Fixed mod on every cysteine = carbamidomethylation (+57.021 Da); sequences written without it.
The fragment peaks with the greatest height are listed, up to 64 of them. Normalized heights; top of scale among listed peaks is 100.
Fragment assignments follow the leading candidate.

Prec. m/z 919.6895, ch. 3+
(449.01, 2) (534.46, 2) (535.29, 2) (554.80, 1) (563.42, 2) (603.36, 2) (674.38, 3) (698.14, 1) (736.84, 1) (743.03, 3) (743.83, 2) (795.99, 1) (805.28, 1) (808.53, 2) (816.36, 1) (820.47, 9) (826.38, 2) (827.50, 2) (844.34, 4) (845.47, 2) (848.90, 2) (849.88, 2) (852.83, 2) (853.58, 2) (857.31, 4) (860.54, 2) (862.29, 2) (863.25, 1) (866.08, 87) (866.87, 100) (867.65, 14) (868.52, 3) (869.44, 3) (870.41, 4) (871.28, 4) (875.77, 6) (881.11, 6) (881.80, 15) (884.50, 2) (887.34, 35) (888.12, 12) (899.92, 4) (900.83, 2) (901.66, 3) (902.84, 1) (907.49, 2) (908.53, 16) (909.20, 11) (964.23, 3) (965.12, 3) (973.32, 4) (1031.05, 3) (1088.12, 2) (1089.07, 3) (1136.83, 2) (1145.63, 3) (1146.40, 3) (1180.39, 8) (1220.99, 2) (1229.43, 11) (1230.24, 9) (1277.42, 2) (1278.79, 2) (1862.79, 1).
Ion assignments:
ion	m/z
precursor-98^3+	887.34
y17^2+	908.53
y24^3+	881.80
y22^2+ or y23-98^2+	1229.43
y23-98^3+	820.47
b8-98	844.34
y21^2+	1145.63
y14^2+	743.03
y23^3+	852.83
y20^2+	1088.12
y23^2+	1278.79
b8-98 isotope	845.47
Top hit: NSVS[Phospho]DDDEPSFTEEGGDGVHNEANR
How sure: 70%
Not ruled out: NS[Phospho]VSDDDEPSFTEEGGDGVHNEANR 25%
The peaks do not settle the modification site.

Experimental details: Material from Arabidopsis thaliana was analysed. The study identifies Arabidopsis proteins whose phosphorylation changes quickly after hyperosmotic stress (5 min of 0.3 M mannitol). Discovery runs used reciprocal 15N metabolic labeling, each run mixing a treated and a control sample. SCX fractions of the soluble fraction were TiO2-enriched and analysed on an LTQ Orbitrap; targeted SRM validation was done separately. Sample conditions: strain: Columbia-0; genotype: wild type; time: 10 d growth, 5 min treatment; medium: modified Murashige and Skoog liquid medium with 1% sucrose; extract: soluble fraction, phosphopeptides enriched by TiO2; fraction: SCX fraction 8. MS instrument: LTQ Orbitrap. Fragment m/z values are accurate only to about 0.5.